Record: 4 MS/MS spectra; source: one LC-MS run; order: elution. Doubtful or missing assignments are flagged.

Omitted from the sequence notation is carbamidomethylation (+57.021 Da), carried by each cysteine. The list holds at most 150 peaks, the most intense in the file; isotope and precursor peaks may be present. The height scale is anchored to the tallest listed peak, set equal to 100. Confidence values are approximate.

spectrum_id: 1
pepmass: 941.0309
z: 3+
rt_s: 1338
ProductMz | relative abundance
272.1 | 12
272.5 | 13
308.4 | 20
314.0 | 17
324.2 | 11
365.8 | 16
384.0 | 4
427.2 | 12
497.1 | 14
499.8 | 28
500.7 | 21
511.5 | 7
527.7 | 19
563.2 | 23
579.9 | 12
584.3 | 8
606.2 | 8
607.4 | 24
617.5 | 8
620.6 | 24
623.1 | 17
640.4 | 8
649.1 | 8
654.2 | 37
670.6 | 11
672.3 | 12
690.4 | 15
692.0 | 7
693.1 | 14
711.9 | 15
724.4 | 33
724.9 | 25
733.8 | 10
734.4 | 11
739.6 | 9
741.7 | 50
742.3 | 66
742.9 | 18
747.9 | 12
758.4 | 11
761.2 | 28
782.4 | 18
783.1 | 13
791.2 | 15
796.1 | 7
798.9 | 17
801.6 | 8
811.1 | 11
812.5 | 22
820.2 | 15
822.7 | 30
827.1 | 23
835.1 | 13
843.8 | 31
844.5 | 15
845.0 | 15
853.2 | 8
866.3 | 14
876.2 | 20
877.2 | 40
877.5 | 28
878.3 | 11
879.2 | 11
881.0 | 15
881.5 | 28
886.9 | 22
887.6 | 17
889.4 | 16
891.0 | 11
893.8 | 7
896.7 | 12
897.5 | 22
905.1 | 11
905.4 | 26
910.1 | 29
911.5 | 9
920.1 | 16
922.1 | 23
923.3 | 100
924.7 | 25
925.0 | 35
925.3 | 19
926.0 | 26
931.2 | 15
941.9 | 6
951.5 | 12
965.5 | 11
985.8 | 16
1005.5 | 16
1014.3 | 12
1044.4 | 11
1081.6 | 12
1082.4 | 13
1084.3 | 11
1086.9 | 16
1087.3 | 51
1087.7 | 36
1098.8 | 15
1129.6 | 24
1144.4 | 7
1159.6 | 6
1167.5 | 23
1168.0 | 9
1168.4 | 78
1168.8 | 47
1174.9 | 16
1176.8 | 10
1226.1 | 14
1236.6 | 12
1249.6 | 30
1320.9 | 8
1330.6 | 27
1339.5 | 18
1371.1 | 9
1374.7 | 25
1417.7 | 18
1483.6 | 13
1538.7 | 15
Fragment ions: y17²⁺ at 985.8; y19²⁺ +DS at 1087.3; b11 at 1168.4; b18²⁺ at 924.7; b22²⁺ at 1168.0
Top candidate: MVDSSEDSDDSSSDSTSDDDQERRR
Match probability: 0.30
Other contenders: none of these, probability 0.70
Neutral mass: 2820.071 Da

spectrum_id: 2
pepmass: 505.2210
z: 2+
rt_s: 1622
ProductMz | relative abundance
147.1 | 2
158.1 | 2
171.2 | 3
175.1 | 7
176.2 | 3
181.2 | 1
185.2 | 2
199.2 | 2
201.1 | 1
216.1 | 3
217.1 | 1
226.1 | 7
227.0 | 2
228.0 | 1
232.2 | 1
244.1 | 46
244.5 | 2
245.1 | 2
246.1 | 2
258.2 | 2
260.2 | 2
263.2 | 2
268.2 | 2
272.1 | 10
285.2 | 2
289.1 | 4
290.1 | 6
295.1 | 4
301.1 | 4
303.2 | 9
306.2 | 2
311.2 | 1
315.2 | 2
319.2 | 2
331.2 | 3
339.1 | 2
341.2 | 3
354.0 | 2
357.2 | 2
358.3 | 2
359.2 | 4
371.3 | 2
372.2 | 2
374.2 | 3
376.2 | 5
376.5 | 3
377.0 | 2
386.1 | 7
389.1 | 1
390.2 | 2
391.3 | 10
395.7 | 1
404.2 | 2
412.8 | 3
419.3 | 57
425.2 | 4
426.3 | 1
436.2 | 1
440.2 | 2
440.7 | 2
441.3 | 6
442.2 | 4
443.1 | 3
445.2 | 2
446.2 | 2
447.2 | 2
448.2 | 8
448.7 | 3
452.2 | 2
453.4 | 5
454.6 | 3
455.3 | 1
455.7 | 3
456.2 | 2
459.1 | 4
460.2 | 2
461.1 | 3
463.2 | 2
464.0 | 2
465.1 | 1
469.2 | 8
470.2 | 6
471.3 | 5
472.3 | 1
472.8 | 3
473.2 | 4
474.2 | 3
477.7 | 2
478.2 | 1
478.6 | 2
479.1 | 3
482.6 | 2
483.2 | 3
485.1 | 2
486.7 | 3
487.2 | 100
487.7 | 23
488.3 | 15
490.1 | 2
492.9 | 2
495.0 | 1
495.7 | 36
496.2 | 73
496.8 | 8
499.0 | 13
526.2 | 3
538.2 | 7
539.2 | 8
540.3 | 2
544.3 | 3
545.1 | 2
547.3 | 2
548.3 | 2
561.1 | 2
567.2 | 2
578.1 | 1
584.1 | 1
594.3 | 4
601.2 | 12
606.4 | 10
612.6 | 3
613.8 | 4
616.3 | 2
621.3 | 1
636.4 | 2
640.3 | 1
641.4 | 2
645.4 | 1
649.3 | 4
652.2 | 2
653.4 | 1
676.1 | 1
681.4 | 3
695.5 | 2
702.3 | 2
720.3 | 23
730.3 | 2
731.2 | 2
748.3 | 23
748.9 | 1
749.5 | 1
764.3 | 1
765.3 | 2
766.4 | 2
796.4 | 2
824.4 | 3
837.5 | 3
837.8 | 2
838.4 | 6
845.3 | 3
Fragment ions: y1 +K at 147.1; y2 +P at 244.1; y3 +F at 391.3; y4 +G at 448.2; y6 +TG at 606.4; y7 +N at 720.3; b2 +EC at 290.1; y2-H2O at 226.1; y3-NH3 at 374.2; b2-H2O at 272.1; b3-H2O at 386.1; b5-H2O at 544.3; b6-H2O at 601.2; b7-H2O at 748.3; b8-H2O at 845.3; a3 at 376.2; b4-H2O or y5-H2O at 487.2; p-H2O²⁺ at 496.2
Top candidate: ECNTGGFPK
Match probability: 0.95
Neutral mass: 1008.427 Da

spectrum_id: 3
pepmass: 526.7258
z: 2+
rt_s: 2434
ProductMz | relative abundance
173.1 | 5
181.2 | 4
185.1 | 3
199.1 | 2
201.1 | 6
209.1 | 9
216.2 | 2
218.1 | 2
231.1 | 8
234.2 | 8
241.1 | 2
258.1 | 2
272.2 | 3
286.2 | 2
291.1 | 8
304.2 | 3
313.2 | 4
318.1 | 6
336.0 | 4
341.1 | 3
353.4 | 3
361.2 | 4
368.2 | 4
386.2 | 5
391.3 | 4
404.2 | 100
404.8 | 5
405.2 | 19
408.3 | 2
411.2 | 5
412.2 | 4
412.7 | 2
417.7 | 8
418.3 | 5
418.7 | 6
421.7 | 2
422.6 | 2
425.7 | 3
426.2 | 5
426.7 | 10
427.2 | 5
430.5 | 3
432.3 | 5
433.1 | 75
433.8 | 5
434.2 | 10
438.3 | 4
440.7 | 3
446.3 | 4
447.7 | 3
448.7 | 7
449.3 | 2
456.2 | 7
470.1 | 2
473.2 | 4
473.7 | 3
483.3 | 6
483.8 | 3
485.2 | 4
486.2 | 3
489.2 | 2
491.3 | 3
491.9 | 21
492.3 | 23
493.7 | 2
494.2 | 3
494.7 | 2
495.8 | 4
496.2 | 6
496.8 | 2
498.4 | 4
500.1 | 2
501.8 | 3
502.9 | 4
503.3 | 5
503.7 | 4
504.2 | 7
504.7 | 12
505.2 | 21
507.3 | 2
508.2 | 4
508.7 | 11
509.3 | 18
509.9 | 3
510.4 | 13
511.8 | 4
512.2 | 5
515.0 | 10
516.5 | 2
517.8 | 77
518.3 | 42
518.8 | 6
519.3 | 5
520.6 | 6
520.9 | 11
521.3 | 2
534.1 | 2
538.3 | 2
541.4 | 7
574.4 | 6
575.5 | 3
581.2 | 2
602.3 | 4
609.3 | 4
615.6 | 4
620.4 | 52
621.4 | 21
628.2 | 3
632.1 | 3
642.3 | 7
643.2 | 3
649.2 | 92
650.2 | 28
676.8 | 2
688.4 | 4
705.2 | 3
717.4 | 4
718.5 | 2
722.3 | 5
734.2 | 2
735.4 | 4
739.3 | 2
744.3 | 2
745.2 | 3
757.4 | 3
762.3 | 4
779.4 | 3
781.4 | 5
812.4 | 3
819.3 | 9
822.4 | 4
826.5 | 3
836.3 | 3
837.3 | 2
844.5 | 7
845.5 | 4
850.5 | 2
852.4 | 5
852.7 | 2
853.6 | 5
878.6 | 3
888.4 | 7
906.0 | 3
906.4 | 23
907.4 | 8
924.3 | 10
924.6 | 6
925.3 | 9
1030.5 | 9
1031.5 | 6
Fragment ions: no ion series assigned
Top candidate: not identified
Neutral mass: 1051.437 Da

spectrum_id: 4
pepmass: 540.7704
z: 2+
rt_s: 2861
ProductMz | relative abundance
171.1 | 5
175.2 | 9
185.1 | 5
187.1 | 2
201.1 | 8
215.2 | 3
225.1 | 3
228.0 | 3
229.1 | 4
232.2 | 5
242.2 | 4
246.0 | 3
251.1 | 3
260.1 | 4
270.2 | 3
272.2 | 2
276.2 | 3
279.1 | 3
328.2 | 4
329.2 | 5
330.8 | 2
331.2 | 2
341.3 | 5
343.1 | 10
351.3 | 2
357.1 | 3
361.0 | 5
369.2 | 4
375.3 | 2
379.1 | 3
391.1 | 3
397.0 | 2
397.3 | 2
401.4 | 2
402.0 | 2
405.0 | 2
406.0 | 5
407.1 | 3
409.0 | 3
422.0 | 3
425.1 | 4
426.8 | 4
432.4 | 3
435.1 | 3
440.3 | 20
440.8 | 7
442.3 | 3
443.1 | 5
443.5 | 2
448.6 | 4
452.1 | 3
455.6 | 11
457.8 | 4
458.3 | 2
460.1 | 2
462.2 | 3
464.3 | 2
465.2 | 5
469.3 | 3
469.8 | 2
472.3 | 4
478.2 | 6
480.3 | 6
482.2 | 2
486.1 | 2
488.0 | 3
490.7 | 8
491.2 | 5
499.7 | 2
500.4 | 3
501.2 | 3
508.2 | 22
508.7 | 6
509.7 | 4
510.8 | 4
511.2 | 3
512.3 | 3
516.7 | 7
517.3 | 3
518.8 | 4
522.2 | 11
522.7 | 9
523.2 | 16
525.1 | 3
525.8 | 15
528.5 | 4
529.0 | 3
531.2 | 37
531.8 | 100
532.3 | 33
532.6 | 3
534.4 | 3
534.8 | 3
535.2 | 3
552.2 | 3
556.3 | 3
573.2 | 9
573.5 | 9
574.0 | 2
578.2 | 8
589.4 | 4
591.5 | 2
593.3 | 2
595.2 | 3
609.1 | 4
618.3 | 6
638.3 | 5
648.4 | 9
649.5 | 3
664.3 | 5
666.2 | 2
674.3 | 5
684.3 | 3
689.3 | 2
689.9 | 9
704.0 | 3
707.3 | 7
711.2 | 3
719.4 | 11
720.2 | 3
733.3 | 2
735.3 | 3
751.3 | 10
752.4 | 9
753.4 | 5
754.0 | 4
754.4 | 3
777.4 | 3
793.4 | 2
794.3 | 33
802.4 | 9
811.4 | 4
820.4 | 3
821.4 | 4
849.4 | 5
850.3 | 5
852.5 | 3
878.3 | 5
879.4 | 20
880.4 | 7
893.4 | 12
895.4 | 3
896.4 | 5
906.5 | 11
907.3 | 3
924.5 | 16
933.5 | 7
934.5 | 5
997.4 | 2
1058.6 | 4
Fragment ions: y1 +R at 175.2; y4 +RLE at 573.5; y7 +M[Oxidation]GM[Oxidation] at 924.5; b4 at 508.2; b5 +R at 664.3; b7 +LE at 906.5; b3-H2O at 343.1; b4-NH3 at 491.2; p-H2O²⁺ at 531.8; b7 isotope at 907.3
Top candidate: RM[Oxidation]GM[Oxidation]RLER
Match probability: 0.45
Other contenders: none of these, probability 0.55
Neutral mass: 1079.526 Da

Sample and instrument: Source organism: Prymnesium parvum. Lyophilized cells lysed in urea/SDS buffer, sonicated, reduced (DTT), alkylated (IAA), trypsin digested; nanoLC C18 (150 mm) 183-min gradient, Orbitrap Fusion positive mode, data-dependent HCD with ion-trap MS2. Digestion enzyme: trypsin. Setup: Orbitrap Fusion, CID. The fragment scans are low resolution (about ±0.5 m/z).